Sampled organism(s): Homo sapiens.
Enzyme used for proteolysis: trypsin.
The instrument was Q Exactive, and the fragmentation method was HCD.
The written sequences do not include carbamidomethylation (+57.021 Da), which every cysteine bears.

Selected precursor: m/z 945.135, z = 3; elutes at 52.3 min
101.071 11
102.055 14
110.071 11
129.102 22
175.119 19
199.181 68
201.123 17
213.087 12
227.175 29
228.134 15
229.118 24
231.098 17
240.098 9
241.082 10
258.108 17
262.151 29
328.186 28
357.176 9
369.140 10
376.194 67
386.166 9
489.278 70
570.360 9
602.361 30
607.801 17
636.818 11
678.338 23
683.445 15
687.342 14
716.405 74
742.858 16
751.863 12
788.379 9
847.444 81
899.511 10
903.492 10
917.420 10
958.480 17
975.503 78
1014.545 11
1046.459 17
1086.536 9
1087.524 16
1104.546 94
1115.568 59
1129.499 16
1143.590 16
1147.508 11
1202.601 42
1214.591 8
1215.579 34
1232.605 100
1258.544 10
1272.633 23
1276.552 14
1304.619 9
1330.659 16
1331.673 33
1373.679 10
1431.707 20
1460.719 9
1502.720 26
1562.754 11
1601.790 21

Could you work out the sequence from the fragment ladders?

The uncharged mass of the precursor at m/z 945.135 (3+) is 2832.383 Da.

We read the y series from the C-terminus, starting from water plus a proton (19.018):
y1 175.119: +156.101 = R
y2 262.151: +87.032 = S
y3 376.194: +114.043 = N
y4 489.278: +113.084 = L/I
y5 602.361: +113.083 = L/I
y6 716.405: +114.044 = N
y7 847.444: +131.039 = M
y8 975.503: +128.059 = Q
y9 1104.546: +129.043 = E
y10 1232.605: +128.059 = Q
y11 1331.673: +99.068 = V
y12 1460.719: +129.046 = E
From: last y ion; to: whole peptide (MH+); difference: 1372.67 = residues left unassigned

With a proton (1.007) as the starting point, the b ladder from the N-terminus reads:
b2 227.175: +226.168 = tentatively L/I + L/I
b 570.360: +343.185 = residues left unassigned
b 683.445: +113.085 = L/I
b 899.511: +216.066 = maybe D + T, or E + S; order not shown
b 1014.545: +115.034 = D
b 1143.590: +129.045 = E
b 1272.633: +129.043 = E
b 1373.679: +101.046 = T
b 1502.720: +129.041 = E
b 1601.790: +99.070 = V

Partial sequence: [226.168 Da][343.185 Da]L[216.066 Da]DEETEVQEQMNLLNSR. Each L may be isoleucine.

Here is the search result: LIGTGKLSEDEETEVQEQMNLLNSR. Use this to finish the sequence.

Gap 226.168 -> LI (226.168)
Gap 343.185 -> GTGK (343.186)
Gap 216.066 -> SE (216.075)
The peptide's calculated mass is 2832.381 Da.

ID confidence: 0.99
Fragment matches: {"175.119": "y1+", "262.151": "y2+", "376.194": "y3+", "489.278": "y4+", "602.361": "y5+", "716.405": "y6+", "847.444": "y7+", "975.503": "y8+", "1104.546": "y9+", "1232.605": "y10+", "1331.673": "y11+", "1460.719": "y12+", "227.175": "b2+", "570.360": "b6+", "683.445": "b7+", "899.511": "b9+", "1014.545": "b10+", "1143.590": "b11+", "1272.633": "b12+", "636.818": "b12++", "1373.679": "b13+", "687.342": "b13++", "1502.720": "b14+", "751.863": "b14++", "1601.790": "b15+", "958.480": "y8-NH3+", "1086.536": "y9-H2O+", "1087.524": "y9-NH3+", "1214.591": "y10-H2O+", "1215.579": "y10-NH3+", "607.801": "y10-H2O++", "678.338": "b13-H2O++", "742.858": "b14-H2O++", "199.181": "a2+", "201.123": "LS internal", "213.087": "ET-H2O internal", "228.134": "VQ internal", "229.118": "EV internal", "231.098": "ET internal", "240.098": "QE-H2O internal", "258.108": "QE internal", "357.176": "EVQ internal", "386.166": "QEQ internal", "101.071": "imm(Q)", "102.055": "imm(E)"}